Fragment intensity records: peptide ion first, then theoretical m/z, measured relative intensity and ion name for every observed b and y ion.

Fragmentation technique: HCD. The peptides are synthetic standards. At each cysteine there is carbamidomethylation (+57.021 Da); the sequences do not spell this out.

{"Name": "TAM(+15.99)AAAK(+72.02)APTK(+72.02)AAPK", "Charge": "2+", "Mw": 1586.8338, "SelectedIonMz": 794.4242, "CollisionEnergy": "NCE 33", "data": [[147.113, 1146, "y1"], [173.092, 1113, "b2"], [244.166, 4170, "y2"], [315.203, 1301, "y3"], [320.127, 3394, "b3"], [386.240, 1409, "y4"], [391.165, 2803, "b4"], [451.226, 549, "b9^2"], [462.202, 1750, "b5"], [533.239, 1201, "b6"], [586.356, 841, "y5"], [687.404, 315, "y6"], [733.355, 938, "b7"], [784.456, 10000, "y7"], [804.392, 429, "b8"], [855.493, 8735, "y8"], [1002.492, 216, "b10"], [1055.609, 6353, "y9"], [1126.647, 7700, "y10"], [1197.684, 4111, "y11"], [1268.721, 2708, "y12"]]}

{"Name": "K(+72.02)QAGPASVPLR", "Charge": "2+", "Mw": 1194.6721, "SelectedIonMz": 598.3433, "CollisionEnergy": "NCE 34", "data": [[175.119, 2773, "y1"], [329.182, 3091, "b2"], [385.256, 2024, "y3"], [400.219, 1204, "b3"], [484.324, 569, "y4"], [571.356, 807, "y5"], [739.446, 2891, "y7"], [796.468, 4111, "y8"], [867.505, 10000, "y9"], [995.563, 1360, "y10"]]}

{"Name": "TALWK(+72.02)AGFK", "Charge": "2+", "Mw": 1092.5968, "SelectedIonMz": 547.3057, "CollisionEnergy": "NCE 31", "data": [[147.113, 2003, "y1"], [173.092, 10000, "b2"], [286.176, 1483, "b3"], [294.181, 900, "y2"], [351.203, 2157, "y3"], [404.721, 1030, "y6^2"], [422.240, 3997, "y4"], [461.263, 1204, "y7^2"], [472.255, 588, "b4"], [496.782, 17, "y8^2"], [622.356, 5986, "y5"], [743.409, 160, "b6"], [808.435, 8203, "y6"], [921.519, 4648, "y7"], [947.499, 35, "b8"], [992.556, 1015, "y8"]]}

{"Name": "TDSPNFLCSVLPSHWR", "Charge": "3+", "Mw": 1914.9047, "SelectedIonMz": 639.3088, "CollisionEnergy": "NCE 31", "data": [[175.119, 751, "y1"], [217.082, 4907, "b2"], [304.114, 2065, "b3"], [341.675, 1175, "y5^2"], [361.198, 226, "y2"], [398.217, 849, "y6^2"], [585.289, 735, "y4"], [662.278, 495, "b6"], [682.342, 10000, "y5"], [775.362, 844, "b7"], [795.426, 3398, "y6"], [806.906, 314, "y13^2"], [850.422, 849, "y14^2"], [894.494, 1099, "y7"], [981.526, 2830, "y8"], [1022.425, 759, "b9"], [1121.493, 327, "b10"], [1141.557, 1570, "y9"], [1254.641, 616, "y10"], [1515.753, 295, "y12"]]}